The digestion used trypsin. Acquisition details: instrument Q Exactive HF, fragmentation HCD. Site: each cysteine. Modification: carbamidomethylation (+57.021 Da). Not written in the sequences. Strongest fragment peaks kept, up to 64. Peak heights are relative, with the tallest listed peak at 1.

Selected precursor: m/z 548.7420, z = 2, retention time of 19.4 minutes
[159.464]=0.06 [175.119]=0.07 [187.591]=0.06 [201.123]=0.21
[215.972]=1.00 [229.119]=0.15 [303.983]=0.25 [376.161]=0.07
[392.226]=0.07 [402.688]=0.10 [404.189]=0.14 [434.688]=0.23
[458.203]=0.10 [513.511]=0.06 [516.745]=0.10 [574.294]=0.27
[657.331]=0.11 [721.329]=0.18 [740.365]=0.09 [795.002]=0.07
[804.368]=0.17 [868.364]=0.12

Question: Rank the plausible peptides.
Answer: VEM[Oxidation]M[Oxidation]GLNDR
Confidence in the match: 0.99
Competing matches: none found

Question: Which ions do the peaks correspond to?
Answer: 175.119 is y(1) | 404.189 is y(3) | 574.294 is y(5) | 721.329 is y(6) | 868.364 is y(7) | 434.688 is y(7)++ | 229.119 is b(2) | 657.331 is y(6)-CH4SO | 804.368 is y(7)-CH4SO | 402.688 is y(7)-CH4SO++ | 201.123 is a(2) | 516.745 is prec-CH4SO++

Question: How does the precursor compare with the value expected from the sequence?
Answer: Theoretical m/z = 548.7417, thus error = +0.5 ppm.